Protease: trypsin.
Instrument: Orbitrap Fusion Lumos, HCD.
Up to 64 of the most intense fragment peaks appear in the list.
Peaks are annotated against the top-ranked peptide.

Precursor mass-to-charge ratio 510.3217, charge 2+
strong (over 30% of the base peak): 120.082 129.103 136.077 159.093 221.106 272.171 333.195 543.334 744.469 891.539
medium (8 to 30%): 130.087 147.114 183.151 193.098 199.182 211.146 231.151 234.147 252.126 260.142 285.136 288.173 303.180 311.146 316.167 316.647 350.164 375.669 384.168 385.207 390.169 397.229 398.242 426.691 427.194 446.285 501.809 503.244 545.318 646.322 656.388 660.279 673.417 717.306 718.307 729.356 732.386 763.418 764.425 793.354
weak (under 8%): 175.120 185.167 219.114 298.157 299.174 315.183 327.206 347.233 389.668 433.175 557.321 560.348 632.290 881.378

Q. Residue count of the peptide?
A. 9 residues in total.

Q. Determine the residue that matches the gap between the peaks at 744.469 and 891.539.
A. The interval measures 147.070 and matches phenylalanine (F), residue mass 147.068.

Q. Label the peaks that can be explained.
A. F immonium 120.082; y1-18 129.103; y1-17 130.087; y1 147.114; y2 234.147; y3 347.233; parent-17^2+ 501.809; y5 560.348; b6-17 656.388; b6 673.417; y7 744.469; y8 891.539

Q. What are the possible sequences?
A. KFAINVISK
Match probability: 99%

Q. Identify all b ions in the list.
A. b6.

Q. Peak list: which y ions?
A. y1, y2, y3, y5, y7 and y8.

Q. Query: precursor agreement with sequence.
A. The mass error is +11.1 ppm, as the calculated m/z is 510.3160.

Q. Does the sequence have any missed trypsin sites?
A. missed=1; after K1.